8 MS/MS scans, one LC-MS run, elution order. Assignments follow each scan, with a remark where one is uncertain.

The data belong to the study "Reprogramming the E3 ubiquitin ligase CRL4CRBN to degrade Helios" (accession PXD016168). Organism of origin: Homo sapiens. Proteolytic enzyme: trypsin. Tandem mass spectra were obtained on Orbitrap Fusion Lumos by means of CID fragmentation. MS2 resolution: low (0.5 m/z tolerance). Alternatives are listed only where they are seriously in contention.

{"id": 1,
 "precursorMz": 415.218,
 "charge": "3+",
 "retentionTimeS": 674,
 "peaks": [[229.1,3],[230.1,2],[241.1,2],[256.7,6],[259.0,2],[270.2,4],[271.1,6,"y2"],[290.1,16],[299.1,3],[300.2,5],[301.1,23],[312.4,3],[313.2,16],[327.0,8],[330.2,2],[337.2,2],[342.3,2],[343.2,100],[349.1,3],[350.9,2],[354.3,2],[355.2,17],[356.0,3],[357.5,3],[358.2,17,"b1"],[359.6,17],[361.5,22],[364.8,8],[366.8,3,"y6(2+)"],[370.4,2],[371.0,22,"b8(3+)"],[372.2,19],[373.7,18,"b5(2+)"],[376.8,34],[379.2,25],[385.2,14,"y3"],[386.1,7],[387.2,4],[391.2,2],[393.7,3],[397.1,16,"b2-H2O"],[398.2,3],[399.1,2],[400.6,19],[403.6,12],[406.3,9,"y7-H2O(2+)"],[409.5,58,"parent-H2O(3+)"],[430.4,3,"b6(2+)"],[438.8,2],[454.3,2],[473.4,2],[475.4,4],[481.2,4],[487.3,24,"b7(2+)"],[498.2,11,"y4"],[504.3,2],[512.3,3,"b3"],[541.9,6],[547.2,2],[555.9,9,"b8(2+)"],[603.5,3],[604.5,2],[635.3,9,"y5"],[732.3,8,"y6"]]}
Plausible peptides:
* [+229.1629]-QGPPHINHD	99%

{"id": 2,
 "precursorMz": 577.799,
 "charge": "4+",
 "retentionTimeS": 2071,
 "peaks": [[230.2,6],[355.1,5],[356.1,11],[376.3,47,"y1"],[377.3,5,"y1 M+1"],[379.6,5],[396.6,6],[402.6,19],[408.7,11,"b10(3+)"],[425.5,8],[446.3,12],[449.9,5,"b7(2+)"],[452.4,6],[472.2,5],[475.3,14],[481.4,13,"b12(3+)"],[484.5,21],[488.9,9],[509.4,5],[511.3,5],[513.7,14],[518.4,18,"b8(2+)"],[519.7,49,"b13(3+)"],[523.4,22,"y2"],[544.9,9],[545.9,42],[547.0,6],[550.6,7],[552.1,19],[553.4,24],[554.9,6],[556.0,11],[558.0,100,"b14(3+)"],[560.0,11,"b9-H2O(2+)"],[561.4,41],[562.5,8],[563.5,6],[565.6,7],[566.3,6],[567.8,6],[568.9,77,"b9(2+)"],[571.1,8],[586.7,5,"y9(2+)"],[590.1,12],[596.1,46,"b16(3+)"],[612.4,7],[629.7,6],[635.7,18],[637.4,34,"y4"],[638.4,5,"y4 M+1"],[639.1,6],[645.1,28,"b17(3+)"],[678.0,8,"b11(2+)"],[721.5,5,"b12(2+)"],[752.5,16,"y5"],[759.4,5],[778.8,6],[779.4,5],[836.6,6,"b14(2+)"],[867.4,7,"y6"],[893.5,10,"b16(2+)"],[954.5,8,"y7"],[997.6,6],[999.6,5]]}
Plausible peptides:
* [+229.1629]-RAPSSVAHTSMSDN[+0.9840]GGFK[+229.1629]	98%

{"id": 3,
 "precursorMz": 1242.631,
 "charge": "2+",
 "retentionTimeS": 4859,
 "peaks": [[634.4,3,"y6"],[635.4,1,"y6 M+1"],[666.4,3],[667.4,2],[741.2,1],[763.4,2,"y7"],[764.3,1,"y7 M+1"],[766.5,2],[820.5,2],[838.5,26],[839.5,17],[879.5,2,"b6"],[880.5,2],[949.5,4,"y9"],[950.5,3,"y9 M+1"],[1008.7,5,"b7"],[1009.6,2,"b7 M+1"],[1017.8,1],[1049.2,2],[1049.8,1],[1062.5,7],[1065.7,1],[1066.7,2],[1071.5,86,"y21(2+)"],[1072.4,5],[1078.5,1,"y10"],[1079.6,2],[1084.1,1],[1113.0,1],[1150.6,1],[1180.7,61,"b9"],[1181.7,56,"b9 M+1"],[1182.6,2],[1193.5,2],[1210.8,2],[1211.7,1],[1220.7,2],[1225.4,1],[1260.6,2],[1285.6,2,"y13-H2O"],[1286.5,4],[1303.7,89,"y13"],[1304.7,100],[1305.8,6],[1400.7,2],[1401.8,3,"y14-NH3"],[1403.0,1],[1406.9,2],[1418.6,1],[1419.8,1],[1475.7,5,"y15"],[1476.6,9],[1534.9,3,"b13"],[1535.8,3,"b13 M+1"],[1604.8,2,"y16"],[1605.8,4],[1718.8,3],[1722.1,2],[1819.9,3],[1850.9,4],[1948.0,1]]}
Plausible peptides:
* [+229.1629]-LPPQTLEGDPGAEGEEGTTTVR via the M+1 peak	65%
* [+229.1629]-LPPQ[+0.9840]TLEGDPGAEGEEGTTTVR	25%
The 1 Da shift has two readings: isotope or deamidation.

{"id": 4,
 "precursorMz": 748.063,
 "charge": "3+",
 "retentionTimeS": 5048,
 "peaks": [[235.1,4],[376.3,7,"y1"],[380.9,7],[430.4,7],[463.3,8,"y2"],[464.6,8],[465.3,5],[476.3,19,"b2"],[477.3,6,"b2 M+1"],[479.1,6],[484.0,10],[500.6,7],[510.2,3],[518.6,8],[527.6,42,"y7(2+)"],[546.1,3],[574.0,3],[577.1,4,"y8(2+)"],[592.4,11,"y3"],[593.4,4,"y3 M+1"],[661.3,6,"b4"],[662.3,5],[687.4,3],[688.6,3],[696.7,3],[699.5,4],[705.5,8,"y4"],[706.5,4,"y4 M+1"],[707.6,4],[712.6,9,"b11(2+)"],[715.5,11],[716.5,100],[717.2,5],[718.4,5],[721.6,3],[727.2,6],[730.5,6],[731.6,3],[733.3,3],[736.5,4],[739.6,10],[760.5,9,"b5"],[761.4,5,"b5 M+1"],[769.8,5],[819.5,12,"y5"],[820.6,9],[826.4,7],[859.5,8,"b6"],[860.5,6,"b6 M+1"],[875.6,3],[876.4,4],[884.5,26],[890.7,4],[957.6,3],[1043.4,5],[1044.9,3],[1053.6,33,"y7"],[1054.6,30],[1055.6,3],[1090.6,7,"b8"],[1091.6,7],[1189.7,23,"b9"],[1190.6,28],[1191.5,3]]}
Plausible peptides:
* [+229.1629]-MN[+0.9840]GQVVC[+57.0215]AVPHNLESK[+229.1629]	95%
* [+229.1629]-MNGQ[+0.9840]VVC[+57.0215]AVPHNLESK[+229.1629]	5%
Positional isomers that this scan does not fully resolve.

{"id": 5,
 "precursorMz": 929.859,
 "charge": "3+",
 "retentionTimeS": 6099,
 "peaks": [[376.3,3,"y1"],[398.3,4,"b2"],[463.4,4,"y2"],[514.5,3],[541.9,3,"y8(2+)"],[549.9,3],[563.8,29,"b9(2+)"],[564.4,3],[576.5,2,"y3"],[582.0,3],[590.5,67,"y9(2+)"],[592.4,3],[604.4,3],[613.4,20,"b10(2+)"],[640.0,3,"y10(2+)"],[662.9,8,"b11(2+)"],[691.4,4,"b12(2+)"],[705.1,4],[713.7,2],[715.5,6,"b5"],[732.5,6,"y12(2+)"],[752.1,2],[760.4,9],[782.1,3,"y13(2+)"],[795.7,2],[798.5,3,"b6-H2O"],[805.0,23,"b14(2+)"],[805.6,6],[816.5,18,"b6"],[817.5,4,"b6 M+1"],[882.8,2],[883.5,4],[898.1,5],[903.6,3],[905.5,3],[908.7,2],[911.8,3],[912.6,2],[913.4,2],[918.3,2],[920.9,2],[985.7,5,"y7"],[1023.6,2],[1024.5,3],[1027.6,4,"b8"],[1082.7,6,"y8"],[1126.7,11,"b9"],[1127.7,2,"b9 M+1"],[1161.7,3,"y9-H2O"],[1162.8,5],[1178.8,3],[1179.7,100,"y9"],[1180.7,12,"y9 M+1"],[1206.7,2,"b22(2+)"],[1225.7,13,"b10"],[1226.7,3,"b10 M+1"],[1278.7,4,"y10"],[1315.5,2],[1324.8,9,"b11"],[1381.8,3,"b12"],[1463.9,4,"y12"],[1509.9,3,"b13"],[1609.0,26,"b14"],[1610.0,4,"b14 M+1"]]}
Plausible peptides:
* [+229.1629]-PAPGYTPNVVVGQVPPGTNHISK[+229.1629]	99%

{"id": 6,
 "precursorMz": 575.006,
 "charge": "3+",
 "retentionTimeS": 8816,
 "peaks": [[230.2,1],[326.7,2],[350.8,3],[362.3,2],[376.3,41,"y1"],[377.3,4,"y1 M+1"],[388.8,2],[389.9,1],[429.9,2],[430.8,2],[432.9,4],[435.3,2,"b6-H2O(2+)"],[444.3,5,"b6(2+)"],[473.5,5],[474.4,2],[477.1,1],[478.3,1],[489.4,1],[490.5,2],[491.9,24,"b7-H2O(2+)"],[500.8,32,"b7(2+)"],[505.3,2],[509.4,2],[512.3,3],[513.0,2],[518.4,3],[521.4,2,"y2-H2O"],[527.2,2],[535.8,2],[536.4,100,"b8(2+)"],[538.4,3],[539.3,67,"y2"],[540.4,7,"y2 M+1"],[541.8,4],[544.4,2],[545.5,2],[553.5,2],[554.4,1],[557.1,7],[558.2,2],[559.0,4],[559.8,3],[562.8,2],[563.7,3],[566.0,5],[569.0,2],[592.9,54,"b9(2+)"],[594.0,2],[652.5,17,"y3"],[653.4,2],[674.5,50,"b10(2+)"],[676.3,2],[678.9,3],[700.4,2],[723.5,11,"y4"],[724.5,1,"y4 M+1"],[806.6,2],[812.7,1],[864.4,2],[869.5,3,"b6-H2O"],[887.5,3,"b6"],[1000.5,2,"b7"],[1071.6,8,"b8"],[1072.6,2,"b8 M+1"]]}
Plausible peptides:
* [+229.1629]-Q[+0.9840]ALQDTLALYK[+229.1629]	75%
* [+229.1629]-QALQ[+0.9840]DTLALYK[+229.1629]	20%
Positional isomers that this scan does not fully resolve.

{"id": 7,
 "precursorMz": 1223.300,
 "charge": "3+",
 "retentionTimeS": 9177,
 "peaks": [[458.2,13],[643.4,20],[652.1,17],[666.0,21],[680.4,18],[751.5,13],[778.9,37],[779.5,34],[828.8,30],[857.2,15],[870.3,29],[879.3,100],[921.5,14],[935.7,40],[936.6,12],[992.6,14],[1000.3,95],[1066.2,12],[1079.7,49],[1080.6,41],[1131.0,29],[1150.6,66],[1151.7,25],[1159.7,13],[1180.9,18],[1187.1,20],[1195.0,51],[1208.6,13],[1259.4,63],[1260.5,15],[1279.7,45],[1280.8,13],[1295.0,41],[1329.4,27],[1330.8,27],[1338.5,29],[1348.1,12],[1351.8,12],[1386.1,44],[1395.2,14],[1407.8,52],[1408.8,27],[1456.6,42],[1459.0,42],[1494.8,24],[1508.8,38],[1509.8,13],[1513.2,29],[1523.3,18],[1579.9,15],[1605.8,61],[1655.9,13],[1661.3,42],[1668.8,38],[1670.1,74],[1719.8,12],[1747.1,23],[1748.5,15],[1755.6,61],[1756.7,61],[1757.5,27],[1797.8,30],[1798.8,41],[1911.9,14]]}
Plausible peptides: no reliable match

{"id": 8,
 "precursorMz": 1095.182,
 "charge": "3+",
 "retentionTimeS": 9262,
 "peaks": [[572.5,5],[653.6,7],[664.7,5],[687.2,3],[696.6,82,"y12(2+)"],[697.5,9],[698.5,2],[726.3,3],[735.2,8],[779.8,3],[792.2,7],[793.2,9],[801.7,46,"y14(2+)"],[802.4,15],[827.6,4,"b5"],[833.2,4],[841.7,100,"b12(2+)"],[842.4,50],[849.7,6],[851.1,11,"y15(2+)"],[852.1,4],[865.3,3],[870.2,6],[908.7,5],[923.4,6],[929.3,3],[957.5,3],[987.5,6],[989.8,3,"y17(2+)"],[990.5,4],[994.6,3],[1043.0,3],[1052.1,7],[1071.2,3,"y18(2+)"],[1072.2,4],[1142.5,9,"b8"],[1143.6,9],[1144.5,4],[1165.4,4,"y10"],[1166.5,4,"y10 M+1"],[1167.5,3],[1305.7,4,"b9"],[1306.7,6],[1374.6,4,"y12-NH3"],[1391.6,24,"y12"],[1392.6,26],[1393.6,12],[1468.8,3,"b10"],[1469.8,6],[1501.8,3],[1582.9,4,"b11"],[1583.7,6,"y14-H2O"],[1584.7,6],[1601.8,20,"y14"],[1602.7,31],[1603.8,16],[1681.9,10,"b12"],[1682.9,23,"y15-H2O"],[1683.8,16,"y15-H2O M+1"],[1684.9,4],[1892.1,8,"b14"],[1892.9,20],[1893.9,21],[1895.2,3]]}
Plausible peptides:
* [+229.1629]-LLNQEEGEYYNVPIPEGDEEGNM[+15.9949]ELR via the M+1 peak	60%
* [+229.1629]-LLNQEEGEYYNVPIPEGDEEGN[+0.9840]M[+15.9949]ELR	15%
* [+229.1629]-LLNQEEGEYYN[+0.9840]VPIPEGDEEGNM[+15.9949]ELR	5%